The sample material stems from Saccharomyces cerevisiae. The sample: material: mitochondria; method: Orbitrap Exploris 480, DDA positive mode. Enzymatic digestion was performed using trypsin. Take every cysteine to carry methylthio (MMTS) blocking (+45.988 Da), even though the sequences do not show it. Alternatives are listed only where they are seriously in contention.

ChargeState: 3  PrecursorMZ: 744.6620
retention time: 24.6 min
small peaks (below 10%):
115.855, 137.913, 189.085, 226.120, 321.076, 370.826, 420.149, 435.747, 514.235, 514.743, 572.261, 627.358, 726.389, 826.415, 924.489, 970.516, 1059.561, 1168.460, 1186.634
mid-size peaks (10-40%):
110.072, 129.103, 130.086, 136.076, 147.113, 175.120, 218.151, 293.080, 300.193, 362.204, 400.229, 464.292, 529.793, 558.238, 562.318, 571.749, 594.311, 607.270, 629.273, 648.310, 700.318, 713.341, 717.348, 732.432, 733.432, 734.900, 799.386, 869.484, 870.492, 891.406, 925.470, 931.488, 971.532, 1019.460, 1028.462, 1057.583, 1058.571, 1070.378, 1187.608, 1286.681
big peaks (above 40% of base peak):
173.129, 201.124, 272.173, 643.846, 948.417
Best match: APM(ox)GANAAVDNNAAGGGEFNDPR
Estimated probability: 99%
PTMs: oxidation on M3; Calculated mass: 2230.9662 Da; Precursor mass error: -0.9 ppm; Protein's organism: Saccharomyces cerevisiae
Fragment ions: 175.120 is y1+; 272.173 is y2+; 558.238 is b6+; 629.273 is b7+; 648.310 is y5+; 700.318 is b8+; 799.386 is b9+; 891.406 is y8+; 948.417 is y9+; 1019.460 is y10+; 1028.462 is b11+